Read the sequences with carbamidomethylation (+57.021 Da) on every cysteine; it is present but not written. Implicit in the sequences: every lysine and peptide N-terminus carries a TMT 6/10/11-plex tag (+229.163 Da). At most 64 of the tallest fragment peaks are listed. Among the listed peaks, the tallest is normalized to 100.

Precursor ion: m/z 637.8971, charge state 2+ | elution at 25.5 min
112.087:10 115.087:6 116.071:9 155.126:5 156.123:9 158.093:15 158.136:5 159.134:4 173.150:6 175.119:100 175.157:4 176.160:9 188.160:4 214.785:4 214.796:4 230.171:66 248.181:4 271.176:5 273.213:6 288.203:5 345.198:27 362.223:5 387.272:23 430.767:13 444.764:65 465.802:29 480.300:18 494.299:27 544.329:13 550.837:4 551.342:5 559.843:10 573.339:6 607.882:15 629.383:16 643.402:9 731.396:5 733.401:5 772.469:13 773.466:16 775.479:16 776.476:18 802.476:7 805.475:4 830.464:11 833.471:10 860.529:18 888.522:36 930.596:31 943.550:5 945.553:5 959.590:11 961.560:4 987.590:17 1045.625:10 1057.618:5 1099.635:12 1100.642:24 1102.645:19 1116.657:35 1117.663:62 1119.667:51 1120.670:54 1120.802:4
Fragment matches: y1 +R (175.119) | y2 +I (288.203) | y3 +V (387.272) | y5 +GE (573.339) | y6 +K (930.596) | y6^2 (465.802) | b1 +D (345.198) | b4 +KGE (888.522) | b4^2 (444.764) | b5 +V (987.590) | b5^2 (494.299) | b6^2 +I (550.837) | y1-NH3 (158.093) | y2-NH3 (271.176) | a4 (860.529) | a5 (959.590) | parent-NH3^2 (629.383) | internal KGE (544.329) | internal KGEV (643.402) | R-NH3 immonium (112.087) | tag ion (230.171) | b6^2 iso1 (551.342)
Peptide: DKGEVIR, probability 90%
Explained intensity: 50% | Backbone bonds with an ion: 5 of 6 | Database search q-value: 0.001 | Protein match: Titin (Ttn, A2ASS6) | Residues: 7475-7481 | Protein's organism: Mus musculus | Order taken from the database: G3-E4

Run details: The sample was obtained from Mus musculus. Sample details: material: skeletal muscle. The sample was digested using trypsin. What were the spectra measured on? Q Exactive HF.